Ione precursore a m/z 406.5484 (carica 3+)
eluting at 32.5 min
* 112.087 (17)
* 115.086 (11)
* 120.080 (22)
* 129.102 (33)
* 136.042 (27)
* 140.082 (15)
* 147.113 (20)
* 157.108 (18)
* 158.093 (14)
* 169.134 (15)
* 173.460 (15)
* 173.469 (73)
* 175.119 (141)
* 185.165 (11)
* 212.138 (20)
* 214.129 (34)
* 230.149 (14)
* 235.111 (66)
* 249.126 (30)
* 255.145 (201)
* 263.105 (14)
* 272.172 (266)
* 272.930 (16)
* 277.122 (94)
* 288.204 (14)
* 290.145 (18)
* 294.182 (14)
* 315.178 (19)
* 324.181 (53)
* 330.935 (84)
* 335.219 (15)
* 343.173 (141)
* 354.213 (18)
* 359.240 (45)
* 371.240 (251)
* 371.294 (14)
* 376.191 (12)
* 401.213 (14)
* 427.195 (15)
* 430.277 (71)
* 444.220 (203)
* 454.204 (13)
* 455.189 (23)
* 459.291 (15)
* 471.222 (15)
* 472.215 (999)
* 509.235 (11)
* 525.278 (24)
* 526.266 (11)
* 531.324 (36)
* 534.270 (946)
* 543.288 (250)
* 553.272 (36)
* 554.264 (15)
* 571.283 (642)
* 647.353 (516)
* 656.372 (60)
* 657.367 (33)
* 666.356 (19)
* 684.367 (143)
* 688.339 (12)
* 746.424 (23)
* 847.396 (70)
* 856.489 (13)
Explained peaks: imm. R-17 = 112.087 | y1-18 = 157.108 | y1-17 = 158.093 | y1 = 175.119 | b2 = 214.129 | internal M[Dioxidation]V-28 = 235.111 | internal LM[Dioxidation]-28 = 249.126 | y2-17 = 255.145 | internal M[Dioxidation]V = 263.105 | y2 = 272.172 | internal LM[Dioxidation] = 277.122 | a3 = 315.178 | y5^2 = 324.181 | b3 = 343.173 | y3-17 = 354.213 | y3 = 371.240 | internal VLM[Dioxidation] = 376.191 | a4 = 444.220 | b4-18 = 454.204 | b4-17 = 455.189 | b4 = 472.215 | y4 = 534.270 | a5 = 543.288 | b5-18 = 553.272 | b5 = 571.283 | y5 = 647.353 | a6 = 656.372 | b6-18 = 666.356 | b6 = 684.367 | y6 = 746.424 | b7 = 847.396
Candidates, best first:
1. RGEEVLM[Dioxidation]VPR, 90%
Mods: dioxidation on M7; Molecular formula: C50H88N16O17S; Bonds covered: 8 of 9; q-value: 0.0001; Precursor neutral mass: 1216.623 Da

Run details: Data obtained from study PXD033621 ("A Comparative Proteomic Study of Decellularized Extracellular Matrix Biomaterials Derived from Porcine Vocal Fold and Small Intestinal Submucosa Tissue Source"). The sample was prepared from Sus scrofa. Sample conditions: material: small intestinal submucosa; treatment: decellularized (commercial). Digest: trypsin. Instrument used: Orbitrap Fusion.